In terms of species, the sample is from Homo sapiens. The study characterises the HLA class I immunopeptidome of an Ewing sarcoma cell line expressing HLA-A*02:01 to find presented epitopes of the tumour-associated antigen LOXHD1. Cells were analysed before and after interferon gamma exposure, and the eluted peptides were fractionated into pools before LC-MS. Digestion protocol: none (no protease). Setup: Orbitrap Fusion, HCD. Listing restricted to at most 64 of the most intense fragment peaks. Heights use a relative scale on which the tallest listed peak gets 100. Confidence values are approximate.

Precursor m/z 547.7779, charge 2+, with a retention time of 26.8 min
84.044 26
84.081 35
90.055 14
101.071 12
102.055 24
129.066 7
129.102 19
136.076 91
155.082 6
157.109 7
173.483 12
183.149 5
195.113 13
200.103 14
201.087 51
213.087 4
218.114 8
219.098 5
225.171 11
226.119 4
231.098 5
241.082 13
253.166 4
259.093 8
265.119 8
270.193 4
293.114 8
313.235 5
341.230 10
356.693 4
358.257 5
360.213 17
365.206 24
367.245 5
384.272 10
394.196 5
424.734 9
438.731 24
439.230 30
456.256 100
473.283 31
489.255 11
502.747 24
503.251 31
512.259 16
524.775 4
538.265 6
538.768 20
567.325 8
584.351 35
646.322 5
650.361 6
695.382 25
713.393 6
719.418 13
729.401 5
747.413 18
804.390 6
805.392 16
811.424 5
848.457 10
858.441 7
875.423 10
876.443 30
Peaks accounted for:
  90.055 y1 +A
  219.098 y2 +E
  270.193 b2 +RL
  341.230 b3 +A
  456.256 b4 +D
  584.351 b5 +K
  747.413 b6 +Y
  438.731 b7 2+ +E
  503.251 b8 2+ +E
  201.087 y2-H2O
  253.166 b2-NH3
  439.230 b4-NH3
  567.325 b5-NH3
  729.401 b6-H2O
  365.206 b6-H2O 2+
  858.441 b7-H2O
  313.235 a3
  719.418 a6
  538.768 prec-H2O 2+
  231.098 int(EE-CO)
  241.082 int(EE-H2O)
  259.093 int(EE)
  265.119 int(YE-CO)
  293.114 int(YE)
  84.044 imm(E-H2O)
  84.081 imm(K-NH3)
  102.055 imm(E)
  136.076 imm(Y)
Best candidate: RLADKYEEA
Estimated confidence: high
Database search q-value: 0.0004; Protein match: Nuclear pore complex protein Nup88 (NUP88, Q99567); Position in protein: 621-629; Protein's organism: Homo sapiens; Observed mass: 1093.541 Da